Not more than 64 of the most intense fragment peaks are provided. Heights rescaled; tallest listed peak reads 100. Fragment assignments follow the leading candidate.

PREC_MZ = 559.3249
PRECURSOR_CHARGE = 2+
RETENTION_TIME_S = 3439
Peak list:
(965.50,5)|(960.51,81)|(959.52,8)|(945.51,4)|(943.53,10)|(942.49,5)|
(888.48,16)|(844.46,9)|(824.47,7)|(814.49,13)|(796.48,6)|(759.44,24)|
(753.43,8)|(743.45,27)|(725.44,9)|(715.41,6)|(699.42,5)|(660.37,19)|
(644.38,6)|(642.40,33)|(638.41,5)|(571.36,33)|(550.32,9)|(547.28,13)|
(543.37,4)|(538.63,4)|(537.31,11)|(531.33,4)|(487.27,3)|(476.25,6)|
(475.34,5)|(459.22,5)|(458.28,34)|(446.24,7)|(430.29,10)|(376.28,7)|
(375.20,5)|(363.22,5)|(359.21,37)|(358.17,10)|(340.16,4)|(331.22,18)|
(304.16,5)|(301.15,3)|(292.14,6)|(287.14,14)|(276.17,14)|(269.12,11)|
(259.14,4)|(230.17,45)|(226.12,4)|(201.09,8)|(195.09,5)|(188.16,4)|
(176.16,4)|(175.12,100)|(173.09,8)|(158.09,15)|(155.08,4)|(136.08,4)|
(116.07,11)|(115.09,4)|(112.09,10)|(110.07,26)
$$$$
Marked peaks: 112.09 is imm R-NH3, 155.08 is int(AT-H2O), 158.09 is y1-NH3, 173.09 is int(AT), 175.12 is y1, 201.09 is int(AE), 230.17 is whole tag, 287.14 is y2-NH3, 304.16 is y2, 331.22 is a1, 358.17 is y3-NH3, 359.21 is b1, 375.20 is y3, 430.29 is a2, 458.28 is b2, 459.22 is y4-NH3, 476.25 is y4, 543.37 is a3, 547.28 is y5, 550.32 is prec-H2O²⁺, 571.36 is b3, 642.40 is b4, 660.37 is y6, 725.44 is b5-H2O, 743.45 is b5, 759.44 is y7, 796.48 is b6-H2O, 814.49 is b6, 943.53 is b7
Match: [TMT6plex]-EVIATAER
ID confidence: confident, 99%
PTMs: a TMT 6/10/11-plex tag on the N-terminus | Formula: C45[13C]4H85N12[15N]O16 | Calculated monoisotopic mass: 1116.6342 Da | Mass error: +1.0 ppm | Intensity explained: 63% | Bonds covered: 7 of 7 | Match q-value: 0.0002 | Protein: UDP-glucose 4-epimerase (Synpcc7942_0320, Q31RG7) | Organism: Synechococcus elongatus | Neutral mass: 1116.635 Da | Stretches of unproven order: none

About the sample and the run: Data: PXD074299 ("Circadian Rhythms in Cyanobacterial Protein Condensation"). Sample source (organism): Synechococcus elongatus PCC 7942 = FACHB-805. Conditions of this sample: strain: PCC 7942; time: dawn; extract: soluble supernatant fraction. The peptides come from proteins digested with trypsin. The instrument in this experiment was Orbitrap Fusion Lumos; ions were fragmented by HCD.